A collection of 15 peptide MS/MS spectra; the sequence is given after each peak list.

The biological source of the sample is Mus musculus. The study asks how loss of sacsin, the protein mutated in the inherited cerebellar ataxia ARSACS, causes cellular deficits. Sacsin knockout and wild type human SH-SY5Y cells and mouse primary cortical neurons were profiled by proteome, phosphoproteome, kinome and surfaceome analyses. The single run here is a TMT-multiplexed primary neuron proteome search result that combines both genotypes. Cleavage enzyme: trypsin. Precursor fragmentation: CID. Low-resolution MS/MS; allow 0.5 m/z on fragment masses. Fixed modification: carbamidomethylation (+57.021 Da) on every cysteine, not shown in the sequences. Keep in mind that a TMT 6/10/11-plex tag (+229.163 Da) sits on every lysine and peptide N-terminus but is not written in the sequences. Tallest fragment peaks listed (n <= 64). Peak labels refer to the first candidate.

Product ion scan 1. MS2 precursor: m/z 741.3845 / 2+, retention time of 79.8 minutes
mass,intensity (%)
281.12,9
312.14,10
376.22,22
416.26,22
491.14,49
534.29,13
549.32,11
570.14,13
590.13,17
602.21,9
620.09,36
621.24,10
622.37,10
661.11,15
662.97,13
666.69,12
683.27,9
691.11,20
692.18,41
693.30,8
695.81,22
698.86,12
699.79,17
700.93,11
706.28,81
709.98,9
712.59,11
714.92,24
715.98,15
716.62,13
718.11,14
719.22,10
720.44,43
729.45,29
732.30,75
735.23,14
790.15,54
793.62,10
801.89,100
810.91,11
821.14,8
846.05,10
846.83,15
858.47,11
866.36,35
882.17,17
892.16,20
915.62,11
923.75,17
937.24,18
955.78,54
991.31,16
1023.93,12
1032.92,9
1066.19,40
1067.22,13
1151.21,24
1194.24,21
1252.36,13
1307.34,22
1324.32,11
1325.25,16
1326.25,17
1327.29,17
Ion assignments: y3 416.26, b2 491.14, b3 590.13, b4 661.11, y5 692.18, y5 13C 693.30, p-H2O^2 732.30, b5 790.15, y6 821.14, y7 892.16, b6 937.24, y8 991.31, b7 1066.19, b7 13C 1067.22, y9 1151.21, b8 1194.24, b9 1307.34
Possible peptides:
1. TCVAEFEQLR (very strong, 99%)
Mass error: -0.2 ppm | Explained intensity: 34% | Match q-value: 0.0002 | Precursor neutral mass: 1480.754 Da

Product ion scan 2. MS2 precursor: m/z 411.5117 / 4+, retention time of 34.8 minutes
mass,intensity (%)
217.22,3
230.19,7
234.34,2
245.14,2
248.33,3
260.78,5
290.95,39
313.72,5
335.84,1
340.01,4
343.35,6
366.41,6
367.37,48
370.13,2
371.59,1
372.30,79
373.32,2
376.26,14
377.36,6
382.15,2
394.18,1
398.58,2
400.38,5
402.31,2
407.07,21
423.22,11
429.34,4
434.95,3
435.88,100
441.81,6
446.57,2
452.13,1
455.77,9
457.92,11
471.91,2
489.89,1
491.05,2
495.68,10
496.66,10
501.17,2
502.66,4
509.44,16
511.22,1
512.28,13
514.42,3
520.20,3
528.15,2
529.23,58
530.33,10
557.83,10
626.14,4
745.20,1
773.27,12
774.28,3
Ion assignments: b4^2 313.72, b1 343.35, y2^2 367.37, a2 372.30, y1 376.26, b2 400.38, p-H2O^4 407.07, y3^2 435.88, b6^2 455.77, y4^2 509.44, b3 529.23, b3 13C 530.33, y5^2 557.83, b5 773.27, b5 13C 774.28
Possible peptides:
1. LGEPFHKK (very strong, 99%)
Mass error: +0.1 ppm | Explained intensity: 68% | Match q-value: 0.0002 | Protein's organism: Mus musculus | Precursor neutral mass: 1642.018 Da

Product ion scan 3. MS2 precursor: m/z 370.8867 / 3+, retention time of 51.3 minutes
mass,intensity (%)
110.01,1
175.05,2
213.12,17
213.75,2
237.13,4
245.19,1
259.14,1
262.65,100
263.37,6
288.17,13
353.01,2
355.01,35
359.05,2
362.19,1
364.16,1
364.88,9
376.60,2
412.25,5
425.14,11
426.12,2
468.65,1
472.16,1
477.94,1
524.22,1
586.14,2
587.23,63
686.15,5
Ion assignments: y3^2 213.12, y4^2 262.65, y2 288.17, p-H2O^3 364.88, b5^2 412.25, y3 425.14, y3 13C 426.12, y4 524.22, b3 587.23, b4 686.15
Possible peptides:
1. ELDVHLR (very strong, 99%)
Mass error: -1.2 ppm | Explained intensity: 77% | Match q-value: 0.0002 | Precursor neutral mass: 1109.638 Da

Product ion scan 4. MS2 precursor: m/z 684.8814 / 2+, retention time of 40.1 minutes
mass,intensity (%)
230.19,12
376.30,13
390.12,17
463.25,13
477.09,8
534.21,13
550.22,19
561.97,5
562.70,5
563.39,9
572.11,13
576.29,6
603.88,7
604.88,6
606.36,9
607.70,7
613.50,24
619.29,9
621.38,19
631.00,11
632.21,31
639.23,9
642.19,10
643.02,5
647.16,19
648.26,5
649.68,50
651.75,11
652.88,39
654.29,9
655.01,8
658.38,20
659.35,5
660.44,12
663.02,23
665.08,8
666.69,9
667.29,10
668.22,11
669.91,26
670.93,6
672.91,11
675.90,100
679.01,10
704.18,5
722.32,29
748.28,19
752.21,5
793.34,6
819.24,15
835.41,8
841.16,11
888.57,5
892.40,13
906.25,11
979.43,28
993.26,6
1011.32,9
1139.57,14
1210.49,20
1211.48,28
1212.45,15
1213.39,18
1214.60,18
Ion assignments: y1 376.30, b1 390.12, y2 463.25, b2 477.09, b3 534.21, y3 550.22, y4 621.38, b4 647.16, b4 13C 648.26, p-H2O^2 675.90, y5-H2O 704.18, y5 722.32, b5 748.28, b6 819.24, y6 835.41, y7 892.40, b7 906.25, y8 979.43, b8 993.26
Possible peptides:
1. CSGLTASSK (very strong, 99%)
Mass error: -0.1 ppm | Explained intensity: 38% | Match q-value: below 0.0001 | Precursor neutral mass: 1367.748 Da

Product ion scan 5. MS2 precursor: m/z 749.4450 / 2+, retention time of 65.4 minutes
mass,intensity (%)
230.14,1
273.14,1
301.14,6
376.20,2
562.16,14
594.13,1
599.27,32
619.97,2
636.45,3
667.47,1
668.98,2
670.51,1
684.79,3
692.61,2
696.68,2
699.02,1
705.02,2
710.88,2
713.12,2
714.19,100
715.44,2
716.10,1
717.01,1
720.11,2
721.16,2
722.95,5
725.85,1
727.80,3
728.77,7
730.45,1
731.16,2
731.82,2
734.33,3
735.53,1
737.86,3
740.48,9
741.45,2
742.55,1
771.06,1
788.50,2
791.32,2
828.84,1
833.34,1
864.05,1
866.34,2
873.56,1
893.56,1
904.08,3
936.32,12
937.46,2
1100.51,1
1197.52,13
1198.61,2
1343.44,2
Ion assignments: b1 301.14, y1 376.20, y2 562.16, y8^2 599.27, p-H2O^2 740.48, b7 936.32, b7 13C 937.46, y8 1197.52, y8 13C 1198.61
Possible peptides:
1. APPVLNDWK (very strong, 98%)
Mass error: -0.2 ppm | Explained intensity: 34% | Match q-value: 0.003 | Protein's organism: Mus musculus | Precursor neutral mass: 1496.875 Da

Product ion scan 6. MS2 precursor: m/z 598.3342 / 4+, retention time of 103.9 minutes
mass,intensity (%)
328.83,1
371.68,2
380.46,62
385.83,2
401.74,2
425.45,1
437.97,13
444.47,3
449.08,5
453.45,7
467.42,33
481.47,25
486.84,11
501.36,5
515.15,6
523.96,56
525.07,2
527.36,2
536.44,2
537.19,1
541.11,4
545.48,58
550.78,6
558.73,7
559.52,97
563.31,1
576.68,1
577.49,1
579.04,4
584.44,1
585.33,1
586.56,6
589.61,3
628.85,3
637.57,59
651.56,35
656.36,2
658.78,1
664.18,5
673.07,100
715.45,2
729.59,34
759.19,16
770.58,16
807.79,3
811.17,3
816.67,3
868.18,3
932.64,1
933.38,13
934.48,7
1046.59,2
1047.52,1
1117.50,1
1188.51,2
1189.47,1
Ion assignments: y6^2 380.46, y7^2 437.97, y12^3 449.08, b6^2 467.42, y8^2 481.47, y13^3 486.84, b7^2 523.96, b3 527.36, y14^3 541.11, y9^2 545.48, y15^3 579.04, y11^2 637.57, b10^2 651.56, b4 656.36, y12^2 673.07, y13^2 729.59, y6 or b12^2 759.19, b5 770.58, y15^2 868.18, b6 933.38, b6 13C 934.48, b7 1046.59, b7 13C 1047.52
Possible peptides:
1. IALENYLAALQSDPPRPHR (very strong, 99%)
Mass error: +0.3 ppm | Explained intensity: 75% | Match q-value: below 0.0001 | Precursor neutral mass: 2389.308 Da

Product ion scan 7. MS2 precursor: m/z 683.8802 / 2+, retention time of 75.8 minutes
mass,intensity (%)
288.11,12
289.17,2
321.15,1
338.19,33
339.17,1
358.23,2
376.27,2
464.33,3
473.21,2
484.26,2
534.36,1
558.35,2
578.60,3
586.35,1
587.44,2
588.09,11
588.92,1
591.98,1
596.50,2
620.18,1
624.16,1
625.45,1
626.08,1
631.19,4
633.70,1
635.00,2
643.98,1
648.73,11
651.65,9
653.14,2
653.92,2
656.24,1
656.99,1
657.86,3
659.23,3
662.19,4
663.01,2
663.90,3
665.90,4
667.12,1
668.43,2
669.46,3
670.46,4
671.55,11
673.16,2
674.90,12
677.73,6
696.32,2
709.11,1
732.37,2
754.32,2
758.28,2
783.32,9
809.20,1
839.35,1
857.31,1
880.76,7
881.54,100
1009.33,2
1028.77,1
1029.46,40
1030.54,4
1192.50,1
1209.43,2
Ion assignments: y2 338.19, b3 558.35, b4 671.55, p-H2O^2 674.90, b8 1029.46, b8 13C 1030.54
Possible peptides:
1. QSLISVGDYR (very strong, 99%)
Mass error: +0.2 ppm | Explained intensity: 28% | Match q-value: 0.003 | Protein's organism: Mus musculus | Precursor neutral mass: 1365.746 Da

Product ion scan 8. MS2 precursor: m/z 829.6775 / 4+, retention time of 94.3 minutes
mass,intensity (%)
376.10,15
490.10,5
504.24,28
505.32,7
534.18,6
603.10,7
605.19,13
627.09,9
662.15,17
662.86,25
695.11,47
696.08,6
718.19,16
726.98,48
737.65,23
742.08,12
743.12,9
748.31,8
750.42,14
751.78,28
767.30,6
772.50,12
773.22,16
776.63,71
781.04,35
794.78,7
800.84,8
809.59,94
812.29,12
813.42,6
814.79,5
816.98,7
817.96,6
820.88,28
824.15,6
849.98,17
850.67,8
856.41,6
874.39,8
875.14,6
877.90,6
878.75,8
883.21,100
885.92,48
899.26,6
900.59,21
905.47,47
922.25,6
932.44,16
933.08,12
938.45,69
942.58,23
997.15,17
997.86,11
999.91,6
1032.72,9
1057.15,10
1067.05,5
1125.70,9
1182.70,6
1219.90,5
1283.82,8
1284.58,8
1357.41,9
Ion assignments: y1 376.10, y2 504.24, y2 13C 505.32, b12^2 726.98, y10^2 737.65, y4 750.42, b13-H2O^2 767.30, b13^2 776.63, y11^2 781.04, y12^2 809.59, b14^2 849.98, b15^2 or y5 878.75, y13^2 883.21, b16^2 922.25, y14^2 932.44, y15^2 997.15, y16^2 1032.72, y19^2 1182.70, b21^2 1219.90, b22^2 1283.82, b23^2 1357.41
Possible peptides:
1. LLDGNPLDGQAEVFGSDDDHIQFVQK (very strong, 99%)
Mass error: -0.5 ppm | Explained intensity: 46% | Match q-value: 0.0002 | Protein's organism: Mus musculus | Precursor neutral mass: 3314.681 Da

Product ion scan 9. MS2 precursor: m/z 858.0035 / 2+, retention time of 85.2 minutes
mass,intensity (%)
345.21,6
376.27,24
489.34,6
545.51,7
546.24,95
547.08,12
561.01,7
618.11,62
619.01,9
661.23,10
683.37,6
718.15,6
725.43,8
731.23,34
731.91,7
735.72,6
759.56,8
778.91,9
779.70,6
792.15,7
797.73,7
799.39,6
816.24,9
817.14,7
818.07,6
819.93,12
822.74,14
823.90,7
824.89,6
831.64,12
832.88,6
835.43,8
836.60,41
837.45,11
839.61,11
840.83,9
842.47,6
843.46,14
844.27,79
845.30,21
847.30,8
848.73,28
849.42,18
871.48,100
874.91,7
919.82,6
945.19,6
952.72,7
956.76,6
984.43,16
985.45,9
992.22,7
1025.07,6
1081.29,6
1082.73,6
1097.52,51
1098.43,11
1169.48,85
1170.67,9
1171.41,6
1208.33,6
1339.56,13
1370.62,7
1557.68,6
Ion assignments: y1 376.27, y2 489.34, y3 546.24, y3 13C 547.08, b4 618.11, b4 13C 619.01, y4 661.23, b5 731.23, b6 844.27, b6 13C 845.30, p-H2O^2 848.73, y6 871.48, y7 984.43, y7 13C 985.45, y8 1097.52, y8 13C 1098.43, b9 1169.48, b9 13C 1170.67, b11 1339.56, y11 1370.62
Possible peptides:
1. DSADLLPLDGLK (very strong, 99%)
Mass error: +0.4 ppm | Explained intensity: 65% | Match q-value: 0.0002 | Protein's organism: Mus musculus | Precursor neutral mass: 1713.992 Da

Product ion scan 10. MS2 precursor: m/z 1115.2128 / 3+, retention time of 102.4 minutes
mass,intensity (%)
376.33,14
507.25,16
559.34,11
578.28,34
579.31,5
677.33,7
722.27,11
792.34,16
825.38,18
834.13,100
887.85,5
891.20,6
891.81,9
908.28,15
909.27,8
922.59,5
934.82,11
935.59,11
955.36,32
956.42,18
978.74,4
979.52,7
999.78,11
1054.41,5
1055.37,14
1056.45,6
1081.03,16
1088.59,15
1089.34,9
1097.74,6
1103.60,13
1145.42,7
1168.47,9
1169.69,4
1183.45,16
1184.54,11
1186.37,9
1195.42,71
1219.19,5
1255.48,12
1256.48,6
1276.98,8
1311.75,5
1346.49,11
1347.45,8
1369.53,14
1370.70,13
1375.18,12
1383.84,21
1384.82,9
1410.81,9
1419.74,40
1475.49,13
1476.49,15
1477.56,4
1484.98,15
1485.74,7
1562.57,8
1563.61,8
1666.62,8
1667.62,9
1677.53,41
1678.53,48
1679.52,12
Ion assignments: y1 376.33, y2 507.25, b3 559.34, y3 578.28, y3 13C 579.31, y4 677.33, b4 722.27, y5 792.34, y13^2 834.13, b12^2 887.85, y14^2 891.81, b5 908.28, b5 13C 909.27, y15^2 934.82, y6 955.36, y6 13C 956.42, b14-H2O^2 978.74, y16^2 999.78, y7 1054.41, b6 1055.37, b6 13C 1056.45, y17^2 1081.03, b16^2 1088.59, y8 1168.47, b7 1183.45, b7 13C 1184.54, b18^2 1195.42, y9 1255.48, y9 13C 1256.48, b19^2 1276.98, y20^2 1311.75, b8 1346.49, b8 13C 1347.45, y10 1369.53, y10 13C 1370.70, b21^2 1383.84, b9 1475.49, b10 1562.57, b10 13C 1563.61, y13 1666.62, y13 13C 1667.62, b11 1677.53, b11 13C 1678.53
Possible peptides:
1. ETVYWFQYESDPSLNSNVYDVAMK (very strong, 99%)
Mass error: +0.2 ppm | Explained intensity: 77% | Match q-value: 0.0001 | Protein's organism: Mus musculus | Precursor neutral mass: 3342.617 Da

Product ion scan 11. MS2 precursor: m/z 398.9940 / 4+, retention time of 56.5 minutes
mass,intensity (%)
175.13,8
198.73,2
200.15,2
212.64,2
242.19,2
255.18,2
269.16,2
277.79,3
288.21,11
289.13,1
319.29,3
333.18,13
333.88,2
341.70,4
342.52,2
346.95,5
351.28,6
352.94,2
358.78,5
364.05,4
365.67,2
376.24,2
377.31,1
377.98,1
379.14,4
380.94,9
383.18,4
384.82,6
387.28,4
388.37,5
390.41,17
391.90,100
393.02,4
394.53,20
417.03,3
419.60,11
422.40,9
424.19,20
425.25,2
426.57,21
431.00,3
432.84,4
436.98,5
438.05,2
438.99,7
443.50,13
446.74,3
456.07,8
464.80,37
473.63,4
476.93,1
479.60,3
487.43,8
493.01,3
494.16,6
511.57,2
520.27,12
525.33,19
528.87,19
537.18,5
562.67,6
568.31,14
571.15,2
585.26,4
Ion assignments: y1 175.13, b4^2 333.18, y7-H2O^2 391.90, p-H2O^4 394.53, b2 424.19, b2 13C 425.25, y8^2 464.80, y9^2 528.87
Possible peptides:
1. GHLQQVLSGLRR (strong, 90%)
Mass error: -0.3 ppm | Explained intensity: 43% | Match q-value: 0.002 | Protein's organism: Mus musculus | Precursor neutral mass: 1591.947 Da

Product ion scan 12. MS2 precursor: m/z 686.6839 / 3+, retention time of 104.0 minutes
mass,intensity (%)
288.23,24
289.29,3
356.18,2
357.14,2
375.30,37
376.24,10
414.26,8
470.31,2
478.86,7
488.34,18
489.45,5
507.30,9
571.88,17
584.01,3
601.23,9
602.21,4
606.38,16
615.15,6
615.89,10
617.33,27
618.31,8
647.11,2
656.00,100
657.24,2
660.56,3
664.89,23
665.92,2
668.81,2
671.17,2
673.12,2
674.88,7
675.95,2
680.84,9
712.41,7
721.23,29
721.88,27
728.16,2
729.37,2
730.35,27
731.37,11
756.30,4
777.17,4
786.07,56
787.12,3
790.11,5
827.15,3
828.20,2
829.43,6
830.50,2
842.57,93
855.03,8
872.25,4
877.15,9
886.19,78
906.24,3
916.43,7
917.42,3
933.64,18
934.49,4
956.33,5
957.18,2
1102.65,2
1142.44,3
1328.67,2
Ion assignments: y2 288.23, y3 375.30, y3 13C 376.24, y4 488.34, y4 13C 489.45, b7^2 507.30, b8^2 571.88, b3 601.23, b3 13C 602.21, b9-H2O^2 606.38, y5 617.33, y5 13C 618.31, b10-H2O^2 656.00, b10^2 664.89, b11^2 721.23, y13^2 729.37, y6 730.35, y6 13C 731.37, b12^2 786.07, y7 829.43, y7 13C 830.50, b13^2 842.57, b14-H2O^2 877.15, b14^2 886.19, y8 916.43, y8 13C 917.42, b15-H2O^2 933.64, b6 956.33, b6 13C 957.18, y10 1102.65, b8 1142.44, b10 1328.67
Possible peptides:
1. CPNPEEGESVLELSLR (very strong, 99%)
Mass error: -0.2 ppm | Explained intensity: 81% | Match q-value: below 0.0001 | Protein's organism: Mus musculus | Precursor neutral mass: 2057.030 Da

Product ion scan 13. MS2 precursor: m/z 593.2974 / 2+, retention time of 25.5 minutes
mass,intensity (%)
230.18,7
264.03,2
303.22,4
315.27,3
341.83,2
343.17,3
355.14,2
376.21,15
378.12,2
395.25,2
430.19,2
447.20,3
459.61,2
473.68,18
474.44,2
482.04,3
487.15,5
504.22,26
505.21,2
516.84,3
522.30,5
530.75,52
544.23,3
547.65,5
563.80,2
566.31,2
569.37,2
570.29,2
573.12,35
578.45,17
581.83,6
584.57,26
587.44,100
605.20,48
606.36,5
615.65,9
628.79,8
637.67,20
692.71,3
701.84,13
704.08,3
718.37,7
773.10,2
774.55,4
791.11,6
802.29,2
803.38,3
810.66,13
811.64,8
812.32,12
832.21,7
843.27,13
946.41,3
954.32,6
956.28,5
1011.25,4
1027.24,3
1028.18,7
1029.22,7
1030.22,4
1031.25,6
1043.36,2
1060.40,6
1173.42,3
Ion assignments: a1 315.27, b1 343.17, y3 395.25, b2 430.19, b3 544.23, p-H2O^2 584.57, y7 843.27, b6 954.32
Possible peptides:
1. LSNCSYGR (strong, 90%)
Mass error: -0.7 ppm | Explained intensity: 9% | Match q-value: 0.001 | Protein's organism: Mus musculus | Precursor neutral mass: 1184.580 Da

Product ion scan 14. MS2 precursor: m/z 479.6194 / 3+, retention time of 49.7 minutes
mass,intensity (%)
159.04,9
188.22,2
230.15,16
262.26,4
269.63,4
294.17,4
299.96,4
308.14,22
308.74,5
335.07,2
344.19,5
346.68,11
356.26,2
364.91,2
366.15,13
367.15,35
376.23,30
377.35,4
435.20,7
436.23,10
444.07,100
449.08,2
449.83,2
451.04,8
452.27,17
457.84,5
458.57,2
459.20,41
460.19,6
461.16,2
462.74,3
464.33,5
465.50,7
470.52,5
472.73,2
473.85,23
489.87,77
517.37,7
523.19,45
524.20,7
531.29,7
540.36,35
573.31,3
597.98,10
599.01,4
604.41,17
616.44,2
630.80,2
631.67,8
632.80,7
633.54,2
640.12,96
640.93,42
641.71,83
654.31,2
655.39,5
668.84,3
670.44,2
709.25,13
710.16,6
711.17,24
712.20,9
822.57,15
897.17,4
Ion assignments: W immonium 159.04, b2^2 230.15, b3^2 308.14, b1 344.19, b4^2 364.91, y1 376.23, y1 13C 377.35, b5^2 457.84, b2 459.20, b2 13C 460.19, p-H2O^3 473.85, y5^2 489.87, y2 523.19, y2 13C 524.20, b6^2 531.29, y3 709.25, y3 13C 710.16, y4 822.57
Possible peptides:
1. NDRLWFK (very strong, 99%)
Mass error: +1.5 ppm | Explained intensity: 35% | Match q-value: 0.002 | Protein's organism: Mus musculus | Precursor neutral mass: 1435.836 Da

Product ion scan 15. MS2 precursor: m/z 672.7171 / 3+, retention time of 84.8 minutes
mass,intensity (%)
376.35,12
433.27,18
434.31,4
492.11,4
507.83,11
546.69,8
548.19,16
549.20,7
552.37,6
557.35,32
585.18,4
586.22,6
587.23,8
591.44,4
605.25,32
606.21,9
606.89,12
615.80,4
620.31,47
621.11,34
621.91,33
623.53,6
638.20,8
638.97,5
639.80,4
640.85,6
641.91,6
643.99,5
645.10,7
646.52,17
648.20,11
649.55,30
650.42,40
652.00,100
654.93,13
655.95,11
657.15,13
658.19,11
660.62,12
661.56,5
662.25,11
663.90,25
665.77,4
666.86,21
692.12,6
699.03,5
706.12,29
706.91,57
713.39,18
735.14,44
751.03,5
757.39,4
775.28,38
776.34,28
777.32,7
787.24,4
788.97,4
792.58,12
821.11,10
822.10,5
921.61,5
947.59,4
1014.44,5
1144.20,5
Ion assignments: y1 376.35, y2 433.27, y2 13C 434.31, b7^2 507.83, y3 548.19, y3 13C 549.20, b8^2 557.35, y4-H2O 587.23, y4 605.25, y4 13C 606.21, p-H2O^3 666.86, b12^2 735.14, y6-H2O 757.39, y6 775.28, b13^2 792.58, b14^2 821.11, b7 1014.44
Possible peptides:
1. TQELLAEVQGLGDGK (very strong, 99%)
Mass error: -0.5 ppm | Explained intensity: 29% | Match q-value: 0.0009 | Protein's organism: Mus musculus | Precursor neutral mass: 2015.129 Da